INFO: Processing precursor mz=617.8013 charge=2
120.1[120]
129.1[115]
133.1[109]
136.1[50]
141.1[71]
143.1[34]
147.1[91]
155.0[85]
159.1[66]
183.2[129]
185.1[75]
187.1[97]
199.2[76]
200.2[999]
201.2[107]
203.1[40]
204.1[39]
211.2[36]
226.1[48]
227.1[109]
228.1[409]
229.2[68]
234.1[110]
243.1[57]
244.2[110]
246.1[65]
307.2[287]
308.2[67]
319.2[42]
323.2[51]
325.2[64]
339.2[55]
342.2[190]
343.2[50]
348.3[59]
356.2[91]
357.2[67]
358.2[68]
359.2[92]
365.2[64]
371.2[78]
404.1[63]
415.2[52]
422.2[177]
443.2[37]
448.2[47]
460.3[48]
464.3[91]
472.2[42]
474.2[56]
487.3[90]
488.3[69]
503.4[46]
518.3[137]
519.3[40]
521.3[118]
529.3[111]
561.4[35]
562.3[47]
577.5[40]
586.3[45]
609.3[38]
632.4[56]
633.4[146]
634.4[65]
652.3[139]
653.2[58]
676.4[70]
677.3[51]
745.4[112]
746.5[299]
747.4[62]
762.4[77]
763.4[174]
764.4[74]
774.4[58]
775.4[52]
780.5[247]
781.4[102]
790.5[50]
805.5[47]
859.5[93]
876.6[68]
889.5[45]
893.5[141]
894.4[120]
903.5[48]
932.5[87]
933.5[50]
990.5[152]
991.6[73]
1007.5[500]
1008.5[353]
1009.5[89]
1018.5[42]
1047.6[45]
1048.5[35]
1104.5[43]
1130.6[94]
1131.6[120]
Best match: NINIQMVDC(cam)K
Confidence: 99%
Modified residues: carbamidomethylation on C9 | Calculated mass: 1233.5846 Da | Explained intensity: 40% | Backbone bonds with an ion: 8 of 9 | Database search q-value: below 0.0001 | Neutral mass: 1233.588 Da
Marked peaks: 147.1 [y1 +K], 307.2 [y2 +C(cam)], 422.2 [y3 +D], 521.3 [y4 +V], 652.3 [y5 +M], 780.5 [y6 +Q], 893.5 [y7 +I], 1007.5 [y8 +N], 228.1 [b2 +NI], 342.2 [b3 +N], 129.1 [y1-H2O], 762.4 [y6-H2O], 211.2 [b2-NH3], 325.2 [b3-NH3], 200.2 [a2], 653.2 [y5 iso1], 781.4 [y6 iso1], 1008.5 [y8 iso1]

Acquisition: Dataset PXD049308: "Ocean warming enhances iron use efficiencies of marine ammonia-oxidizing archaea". The sample comes from Nitrosopumilus maritimus SCM1. Recorded for this sample: strain: SCM1; material: whole cells; medium: trace metal clean medium with 1 mM ammonia. Proteolytic enzyme: trypsin. The instrument was Orbitrap Fusion. The fragment scans are low resolution (about ±0.5 m/z).